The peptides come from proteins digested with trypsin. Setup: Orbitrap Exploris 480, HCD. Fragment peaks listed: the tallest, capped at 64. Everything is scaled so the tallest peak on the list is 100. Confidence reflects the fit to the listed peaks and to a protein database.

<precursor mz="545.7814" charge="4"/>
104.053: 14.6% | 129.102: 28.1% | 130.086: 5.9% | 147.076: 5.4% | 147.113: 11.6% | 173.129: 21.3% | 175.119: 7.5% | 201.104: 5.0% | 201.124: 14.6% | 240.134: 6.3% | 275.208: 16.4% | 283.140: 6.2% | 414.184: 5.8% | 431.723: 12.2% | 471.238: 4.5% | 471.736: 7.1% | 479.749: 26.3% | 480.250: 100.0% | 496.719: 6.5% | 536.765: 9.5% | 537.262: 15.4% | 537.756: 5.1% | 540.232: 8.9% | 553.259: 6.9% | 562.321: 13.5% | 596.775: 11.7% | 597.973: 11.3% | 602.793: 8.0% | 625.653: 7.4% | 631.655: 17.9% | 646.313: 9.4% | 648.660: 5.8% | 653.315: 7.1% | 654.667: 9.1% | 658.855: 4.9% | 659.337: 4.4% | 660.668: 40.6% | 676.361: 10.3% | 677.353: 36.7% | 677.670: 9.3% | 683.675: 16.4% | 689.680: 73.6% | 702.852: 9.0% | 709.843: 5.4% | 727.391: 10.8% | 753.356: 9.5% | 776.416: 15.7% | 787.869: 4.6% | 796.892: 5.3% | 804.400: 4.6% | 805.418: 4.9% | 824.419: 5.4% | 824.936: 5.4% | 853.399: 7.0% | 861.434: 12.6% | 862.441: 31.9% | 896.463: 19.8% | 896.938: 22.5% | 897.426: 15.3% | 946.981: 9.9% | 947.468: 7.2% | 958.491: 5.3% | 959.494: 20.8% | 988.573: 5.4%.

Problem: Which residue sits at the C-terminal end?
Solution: Lysine, K.

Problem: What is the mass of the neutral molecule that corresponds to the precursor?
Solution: Multiplying (m/z − 1.00728) by 4 gives a neutral mass of 2179.096 Da.

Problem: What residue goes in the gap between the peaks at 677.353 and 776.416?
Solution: Here the gap is 99.063, a match for valine (V) with its residue mass of 99.068.

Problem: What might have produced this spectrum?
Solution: ISSTGSGHHRGDLVVDSAEKK (99%)

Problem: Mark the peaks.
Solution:
y1-H2O 129.102
y1-NH3 130.086
y1 147.113
a2 173.129
b2 201.124
y2 275.208
y5 562.321
b12++ 596.775
y17+++ 597.973
y18+++ 631.655
b13++ 653.315
y12++ 658.855
y6-H2O 659.337
y19+++ 660.668
y6 677.353
y20+++ 689.680
b14++ 702.852
y13++ 727.391
y7 776.416
y15++ 824.419
y17++ 896.463
y18++ 946.981
y9 988.573

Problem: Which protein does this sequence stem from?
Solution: DNA-directed RNA polymerase subunit beta (rpoB, B2UQY2), residues 881 to 901.